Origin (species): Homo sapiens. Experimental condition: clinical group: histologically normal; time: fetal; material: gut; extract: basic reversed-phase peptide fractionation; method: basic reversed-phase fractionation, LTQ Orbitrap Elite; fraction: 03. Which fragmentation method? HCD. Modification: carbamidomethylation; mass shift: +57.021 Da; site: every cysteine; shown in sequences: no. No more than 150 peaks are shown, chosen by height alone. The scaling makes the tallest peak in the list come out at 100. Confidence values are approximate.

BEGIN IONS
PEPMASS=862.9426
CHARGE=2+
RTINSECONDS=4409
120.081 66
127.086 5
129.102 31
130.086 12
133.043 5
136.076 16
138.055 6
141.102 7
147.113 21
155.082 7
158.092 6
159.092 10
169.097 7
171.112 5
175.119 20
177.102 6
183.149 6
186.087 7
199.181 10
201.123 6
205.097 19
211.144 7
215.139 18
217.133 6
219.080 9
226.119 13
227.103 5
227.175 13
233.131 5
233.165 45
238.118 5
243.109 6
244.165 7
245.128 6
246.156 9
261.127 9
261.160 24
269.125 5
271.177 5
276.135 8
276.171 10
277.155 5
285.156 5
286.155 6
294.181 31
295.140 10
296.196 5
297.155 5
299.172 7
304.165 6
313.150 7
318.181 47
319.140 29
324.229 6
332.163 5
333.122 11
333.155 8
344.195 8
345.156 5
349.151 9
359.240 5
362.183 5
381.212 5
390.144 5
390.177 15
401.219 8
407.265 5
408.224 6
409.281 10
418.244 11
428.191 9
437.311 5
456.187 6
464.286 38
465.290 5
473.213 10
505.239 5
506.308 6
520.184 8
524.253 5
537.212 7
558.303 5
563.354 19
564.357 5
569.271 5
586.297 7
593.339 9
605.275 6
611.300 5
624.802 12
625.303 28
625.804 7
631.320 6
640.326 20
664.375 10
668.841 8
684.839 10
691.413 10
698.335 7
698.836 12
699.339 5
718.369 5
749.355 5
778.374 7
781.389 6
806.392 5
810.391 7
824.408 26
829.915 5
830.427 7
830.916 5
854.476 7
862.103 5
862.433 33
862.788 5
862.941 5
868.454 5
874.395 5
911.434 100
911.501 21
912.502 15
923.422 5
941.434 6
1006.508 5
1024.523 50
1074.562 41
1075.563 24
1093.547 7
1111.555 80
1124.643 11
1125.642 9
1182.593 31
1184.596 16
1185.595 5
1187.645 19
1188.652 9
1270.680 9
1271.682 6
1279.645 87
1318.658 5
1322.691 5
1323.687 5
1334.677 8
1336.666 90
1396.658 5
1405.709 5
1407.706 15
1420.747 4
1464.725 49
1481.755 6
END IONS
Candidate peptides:
- LFGAGPASISCASFLAR, 99%
Mods: only the fixed ones
Theoretical neutral mass: 1723.8716 Da
Explained intensity: 47%
Taxon: Homo sapiens
Ion assignments: 911.434 y8, 1336.666 y13, 1279.645 y12, 1111.555 y10, 120.081 immonium F, 1024.523 y9, 1464.725 y15, 318.181 b3, 233.165 a2, 1182.593 y11, 824.408 y7, 261.160 b2, 640.326 y12^2, 175.119 y1, 205.097 int. FG, 1407.706 y14, 226.119 int. AGP, 664.375 y6, 593.339 y5, 246.156 y2, 276.135 int. FGA, 333.155 int. FGAG, 668.841 y13^2, 313.150 int. GPAS, 186.087 int. GAG, 1093.547 y10-H2O, 141.102 int. PA-CO, 155.082 int. GP, 169.097 int. PA, 631.320 y12-H2O^2, 201.123 int. SI, 506.308 y4, 177.102 int. FG-CO, 158.092 y1-NH3, 359.240 y3, 1006.508 y9-H2O, 297.155 int. AGPA, 1318.658 y13-H2O, 127.086 int. GP-CO, 133.043 immonium C(cam), 862.941 prec^2